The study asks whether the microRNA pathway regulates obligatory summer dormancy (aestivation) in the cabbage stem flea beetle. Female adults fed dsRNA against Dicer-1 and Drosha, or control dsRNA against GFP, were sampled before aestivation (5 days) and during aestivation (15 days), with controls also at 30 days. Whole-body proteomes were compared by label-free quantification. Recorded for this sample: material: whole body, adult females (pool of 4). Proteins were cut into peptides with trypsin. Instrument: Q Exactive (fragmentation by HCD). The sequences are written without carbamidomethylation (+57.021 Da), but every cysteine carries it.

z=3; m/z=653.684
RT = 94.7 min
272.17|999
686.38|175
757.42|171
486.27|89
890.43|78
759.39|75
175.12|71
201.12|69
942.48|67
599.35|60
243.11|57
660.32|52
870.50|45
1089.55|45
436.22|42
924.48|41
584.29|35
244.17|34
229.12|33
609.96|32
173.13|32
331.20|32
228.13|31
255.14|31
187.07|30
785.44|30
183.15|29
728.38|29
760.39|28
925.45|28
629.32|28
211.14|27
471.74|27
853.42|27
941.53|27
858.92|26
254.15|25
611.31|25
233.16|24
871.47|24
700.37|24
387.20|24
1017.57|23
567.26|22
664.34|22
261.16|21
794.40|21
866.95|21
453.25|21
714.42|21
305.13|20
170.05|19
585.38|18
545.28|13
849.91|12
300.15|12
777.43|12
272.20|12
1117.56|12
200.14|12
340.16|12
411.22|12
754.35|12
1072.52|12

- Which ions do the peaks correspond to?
  175.12  y1
272.17  y2
387.20  y3
486.27  y4
599.35  y5
686.38  y6
757.42  y7
870.50  y8
1017.57  y9
243.11  b3
340.16  b4
453.25  b5
584.29  b6
942.48  b10
1089.55  b11
255.14  y2-NH3
436.22  b5-NH3
567.26  b6-NH3
754.35  b8-H2O
853.42  b9-H2O
925.45  b10-NH3
1072.52  b11-NH3
173.13  internal-TV-CO
183.15  internal-PI-CO
201.12  internal-TV
211.14  internal-PI
233.16  internal-FL-CO
261.16  internal-FL

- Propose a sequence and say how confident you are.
  AGNPIMSTVAFLASIVDPR (prob. 99%)